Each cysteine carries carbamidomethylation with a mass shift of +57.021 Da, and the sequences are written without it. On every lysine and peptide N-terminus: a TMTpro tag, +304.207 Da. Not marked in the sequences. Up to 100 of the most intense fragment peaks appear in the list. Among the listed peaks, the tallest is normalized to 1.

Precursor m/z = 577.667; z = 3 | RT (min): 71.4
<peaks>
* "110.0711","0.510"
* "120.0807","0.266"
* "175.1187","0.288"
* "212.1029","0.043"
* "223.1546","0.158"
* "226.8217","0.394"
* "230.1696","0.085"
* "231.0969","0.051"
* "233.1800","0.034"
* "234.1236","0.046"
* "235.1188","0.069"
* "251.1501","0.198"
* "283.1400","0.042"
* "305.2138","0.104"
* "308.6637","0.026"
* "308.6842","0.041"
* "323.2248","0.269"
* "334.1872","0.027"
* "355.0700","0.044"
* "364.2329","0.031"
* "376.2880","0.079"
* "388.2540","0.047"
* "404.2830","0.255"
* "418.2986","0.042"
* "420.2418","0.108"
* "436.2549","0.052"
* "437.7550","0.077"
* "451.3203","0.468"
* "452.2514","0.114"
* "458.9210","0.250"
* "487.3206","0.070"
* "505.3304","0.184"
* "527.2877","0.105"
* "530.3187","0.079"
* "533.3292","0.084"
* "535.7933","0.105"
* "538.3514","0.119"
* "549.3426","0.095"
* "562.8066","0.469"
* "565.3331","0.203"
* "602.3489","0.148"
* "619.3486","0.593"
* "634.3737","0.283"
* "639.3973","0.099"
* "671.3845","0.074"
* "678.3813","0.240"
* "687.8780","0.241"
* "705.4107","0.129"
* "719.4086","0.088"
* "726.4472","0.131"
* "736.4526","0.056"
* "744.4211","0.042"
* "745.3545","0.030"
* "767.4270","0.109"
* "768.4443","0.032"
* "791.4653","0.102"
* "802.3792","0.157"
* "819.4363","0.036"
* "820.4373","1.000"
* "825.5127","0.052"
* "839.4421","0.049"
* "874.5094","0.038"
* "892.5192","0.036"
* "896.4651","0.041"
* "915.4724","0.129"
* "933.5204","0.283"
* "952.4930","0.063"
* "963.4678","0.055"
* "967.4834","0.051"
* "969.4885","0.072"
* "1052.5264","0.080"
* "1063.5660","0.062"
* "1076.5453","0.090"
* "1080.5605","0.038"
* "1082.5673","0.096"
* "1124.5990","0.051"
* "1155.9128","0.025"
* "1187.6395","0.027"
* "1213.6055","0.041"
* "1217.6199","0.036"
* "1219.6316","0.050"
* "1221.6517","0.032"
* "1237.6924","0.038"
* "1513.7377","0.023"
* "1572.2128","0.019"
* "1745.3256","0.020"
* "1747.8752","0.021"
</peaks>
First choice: MLELTAETSK, probability 0.90
Formula: C63[13C]14H133N13[15N]4O24S; Monoisotopic mass: 1729.9781 Da; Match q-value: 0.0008; Source protein: Uncharacterized protein (Bd0161, Q6MRC7); Residues: 256-265; Observed mass: 1729.979 Da
Fragment matches:
| m/z | ion |
|---|---|
| 451.3203 | y1 |
| 538.3514 | y2 |
| 639.3973 | y3 |
| 768.4443 | y4 |
| 420.2418 | y5(2+) |
| 436.2549 | b1 |
| 549.3426 | b2 |
| 678.3813 | b3 |
| 791.4653 | b4 |
| 892.5192 | b5 |
| 874.5094 | b5-18 |
| 305.2138 | cleaved tag |
Apparently also in the isolation window: DISFEAPNAPHVFQK (4+), giving b2 533.3292, y3 726.4472, b4 767.4270, y4 825.5127, b5 896.4651

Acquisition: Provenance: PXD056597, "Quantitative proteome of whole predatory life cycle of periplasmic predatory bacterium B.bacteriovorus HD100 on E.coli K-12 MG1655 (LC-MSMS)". The sample was sourced from Bdellovibrio bacteriovorus HD100. Enzyme used for proteolysis: trypsin. Run on Orbitrap Fusion Lumos.